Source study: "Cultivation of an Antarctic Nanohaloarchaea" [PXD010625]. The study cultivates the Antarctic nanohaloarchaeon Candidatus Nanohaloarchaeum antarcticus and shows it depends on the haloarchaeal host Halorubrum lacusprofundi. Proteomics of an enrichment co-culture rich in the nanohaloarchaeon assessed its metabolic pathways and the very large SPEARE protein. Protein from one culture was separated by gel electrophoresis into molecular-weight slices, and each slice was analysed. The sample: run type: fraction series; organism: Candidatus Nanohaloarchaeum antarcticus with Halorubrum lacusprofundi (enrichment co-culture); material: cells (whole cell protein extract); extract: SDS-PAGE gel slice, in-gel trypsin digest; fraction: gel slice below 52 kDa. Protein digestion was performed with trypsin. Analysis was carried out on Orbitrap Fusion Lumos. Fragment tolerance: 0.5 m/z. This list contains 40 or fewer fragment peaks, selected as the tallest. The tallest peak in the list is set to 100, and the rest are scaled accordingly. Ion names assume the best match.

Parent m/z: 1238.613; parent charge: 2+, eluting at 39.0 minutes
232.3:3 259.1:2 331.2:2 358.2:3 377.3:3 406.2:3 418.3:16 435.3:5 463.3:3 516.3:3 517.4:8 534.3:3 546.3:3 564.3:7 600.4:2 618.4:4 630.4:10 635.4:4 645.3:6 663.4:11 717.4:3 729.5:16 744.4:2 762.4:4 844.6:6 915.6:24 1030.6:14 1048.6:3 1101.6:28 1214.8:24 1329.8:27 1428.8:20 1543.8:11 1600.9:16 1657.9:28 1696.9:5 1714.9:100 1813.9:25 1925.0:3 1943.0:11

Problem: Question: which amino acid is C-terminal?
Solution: Arginine [R].

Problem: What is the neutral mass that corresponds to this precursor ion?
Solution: Using (m/z − 1.00728) × 2, the mass is 2475.211 Da.

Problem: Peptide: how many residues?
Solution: It contains 25 residues.

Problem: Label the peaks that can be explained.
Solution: 1714.9 [y18], 1657.9 [y17], 1101.6 [y11], 1329.8 [y13], 1813.9 [y19], 1214.8 [y12], 915.6 [y9], 1428.8 [y14], 729.5 [y7], 1600.9 [y16], 418.3 [y4], 1030.6 [y10], 1943.0 [y20], 1543.8 [y15], 663.4 [b6], 630.4 [y6], 517.4 [y5], 645.3 [b6-H2O], 844.6 [y8], 1696.9 [y18-H2O], 635.4 [a6], 762.4 [b7], 516.3 [b5-H2O], 1925.0 [y20-H2O], 534.3 [b5], 377.3 [a4], 1048.6 [b11], 232.3 [y2], 744.4 [b7-H2O], 331.2 [y3]

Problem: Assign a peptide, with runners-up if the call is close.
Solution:
  VTGFEEVGGGDVDIADADVLVSVGR (prob. 99%)

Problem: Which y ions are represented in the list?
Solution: y2, y3, y4, y5, y6, y7, y8, y9, y10, y11, y12, y13, y14, y15, y16, y17, y18, y19 and y20.

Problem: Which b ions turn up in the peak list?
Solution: b5, b6, b7 and b11.